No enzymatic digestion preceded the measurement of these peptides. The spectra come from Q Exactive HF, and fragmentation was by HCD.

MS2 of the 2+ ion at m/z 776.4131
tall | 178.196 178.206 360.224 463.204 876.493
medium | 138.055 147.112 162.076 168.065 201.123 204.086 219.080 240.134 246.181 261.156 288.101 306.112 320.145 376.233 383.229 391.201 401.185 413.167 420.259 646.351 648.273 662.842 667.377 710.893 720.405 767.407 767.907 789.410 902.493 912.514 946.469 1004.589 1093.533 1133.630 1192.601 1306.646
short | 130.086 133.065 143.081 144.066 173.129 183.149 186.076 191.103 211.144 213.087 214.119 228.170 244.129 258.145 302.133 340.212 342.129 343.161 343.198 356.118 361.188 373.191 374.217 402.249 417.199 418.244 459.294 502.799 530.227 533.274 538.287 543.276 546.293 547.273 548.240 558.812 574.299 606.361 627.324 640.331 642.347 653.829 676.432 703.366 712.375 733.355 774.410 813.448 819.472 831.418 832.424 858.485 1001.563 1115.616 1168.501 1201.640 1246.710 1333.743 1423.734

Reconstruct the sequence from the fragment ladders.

Charge 2+ and m/z 776.4131 put the neutral mass of the precursor at 1550.812 Da.

Reading the y ions from the C-terminus, with water plus a proton (19.018) as the start:
y1 147.112: +128.094 = K
y2 246.181: +99.069 = V
y3 360.224: +114.043 = N
y4 459.294: +99.070 = V
y5 606.361: +147.067 = F
y6 720.405: +114.044 = N
y7 819.472: +99.067 = V
y8 876.493: +57.021 = G
y9 1004.589: +128.096 = K
y10 1133.630: +129.041 = E
y11 1246.710: +113.080 = L/I
y12 1333.743: +87.033 = S
From the last y ion up to MH+: 218.08 = tentatively A + M(+15.99), or M + S, order unknown

Reading the b ions from the N-terminus, with a proton (1.007) as the start:
b2 219.080: +218.073 = tentatively A + M(+15.99), or M + S, order unknown
b3 306.112: +87.032 = S
b5 548.240: +242.128 = tentatively E + L/I, or K + N, order unknown
b7 733.355: +185.115 = tentatively G + K, order unknown
b8 832.424: +99.069 = V
b9 946.469: +114.045 = N
b10 1093.533: +147.064 = F
b11 1192.601: +99.068 = V
b12 1306.646: +114.045 = N
What is left from the last b ion to MH+ less water: 227.16 = tentatively K + V, order unknown

From these steps alone: <218.073>SLEKGVNFVNVK. I and L are not distinguished.

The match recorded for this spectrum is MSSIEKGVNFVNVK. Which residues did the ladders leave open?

The gap of 218.073 is MS, calculated 218.073.
Peptide mass: 1550.813 Da (calculated).

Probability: 99%
Annotation: 130.086 = y1-NH3 | 147.112 = y1 | 173.129 = internal-SI-CO | 201.123 = internal-SI | 214.119 = internal-VN | 219.080 = b2 | 228.170 = y2-H2O | 240.134 = internal-EK-H2O | 246.181 = y2 | 258.145 = internal-EK | 288.101 = b3-H2O | 306.112 = b3 | 343.198 = y3-NH3 | 360.224 = y3 | 361.188 = internal-VNF | 401.185 = b4-H2O | 417.199 = internal-SSIE | 459.294 = y4 | 502.799 = y9^2 | 530.227 = b5-H2O | 547.273 = b10^2 | 548.240 = b5 | 606.361 = y5 | 653.829 = b12^2 | 667.377 = y12^2 | 703.366 = b13^2 | 710.893 = y13^2 | 720.405 = y6 | 733.355 = b7 | 767.407 = prec-H2O^2 | 767.907 = prec-NH3^2 | 819.472 = y7 | 832.424 = b8 | 876.493 = y8 | 946.469 = b9 | 1004.589 = y9 | 1093.533 = b10 | 1115.616 = y10-H2O | 1133.630 = y10 | 1192.601 = b11 | 1246.710 = y11 | 1306.646 = b12 | 1333.743 = y12